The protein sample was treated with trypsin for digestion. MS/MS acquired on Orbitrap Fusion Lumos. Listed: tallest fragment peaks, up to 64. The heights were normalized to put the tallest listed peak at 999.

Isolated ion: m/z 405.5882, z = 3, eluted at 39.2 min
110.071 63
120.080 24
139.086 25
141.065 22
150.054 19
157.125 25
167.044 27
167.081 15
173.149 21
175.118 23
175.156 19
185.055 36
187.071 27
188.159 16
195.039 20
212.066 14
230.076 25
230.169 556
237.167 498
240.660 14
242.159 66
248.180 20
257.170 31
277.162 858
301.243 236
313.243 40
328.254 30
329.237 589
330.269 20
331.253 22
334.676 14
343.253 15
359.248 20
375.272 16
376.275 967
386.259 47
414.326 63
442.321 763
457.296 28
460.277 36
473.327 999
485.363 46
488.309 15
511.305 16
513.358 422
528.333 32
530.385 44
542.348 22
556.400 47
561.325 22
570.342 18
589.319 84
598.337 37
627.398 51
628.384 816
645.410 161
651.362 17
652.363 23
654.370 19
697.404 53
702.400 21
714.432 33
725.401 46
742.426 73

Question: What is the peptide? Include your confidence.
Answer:
* (tmt)-VLADNPK(tmt) 0.99

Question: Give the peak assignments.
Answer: y2 = 473.327, y1 = 376.275, b4 = 628.384, b2 = 442.321, b1 = 329.237, tag ion = 230.169, y2(2+) = 237.167, b3 = 513.358, a1 = 301.243, b5 = 742.426, a2 = 414.326, b5-17 = 725.401, a3 = 485.363, a5 = 714.432, AD internal = 187.071, DN internal = 230.076, y4 = 702.400, y1-17 = 359.248, y3-17 = 570.342

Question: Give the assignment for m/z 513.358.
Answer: m/z 513.358 is labelled b3, which refers to the first 3 residues (VLA), charge 1+.

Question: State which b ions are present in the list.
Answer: b1, b2, b3, b4 and b5.

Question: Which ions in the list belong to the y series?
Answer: y1, y2 and y4.